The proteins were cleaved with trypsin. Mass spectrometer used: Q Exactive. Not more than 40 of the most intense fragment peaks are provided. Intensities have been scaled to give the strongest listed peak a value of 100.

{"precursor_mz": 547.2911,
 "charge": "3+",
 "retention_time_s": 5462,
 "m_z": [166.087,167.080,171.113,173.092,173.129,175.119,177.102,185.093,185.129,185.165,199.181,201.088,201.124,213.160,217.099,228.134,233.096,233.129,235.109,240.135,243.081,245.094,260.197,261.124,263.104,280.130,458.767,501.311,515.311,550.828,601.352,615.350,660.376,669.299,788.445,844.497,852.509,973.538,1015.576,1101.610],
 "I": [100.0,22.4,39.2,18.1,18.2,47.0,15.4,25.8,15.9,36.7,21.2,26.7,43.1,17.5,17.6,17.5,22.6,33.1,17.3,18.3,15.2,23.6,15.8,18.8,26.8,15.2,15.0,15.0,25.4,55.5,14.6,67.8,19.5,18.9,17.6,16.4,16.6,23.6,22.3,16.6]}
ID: KQFE[+14.0157]K[+14.0157]VQLAEMNF
Match confidence: 70%
Lower-ranked matches: K[+14.0157]QFE[+14.0157]KVQLAEMNF - 5%; K[+14.0157]QFEK[+14.0157]VQLAEMNF - 5%; other - 20%
The site of the modification is ambiguous.
Annotation, taking the likeliest candidate:
166.09,y1
615.35,b10²⁺
550.83,b9²⁺
263.10,y2-NH3
515.31,b8²⁺
240.14,b2-NH3
280.13,y2
458.77,b7²⁺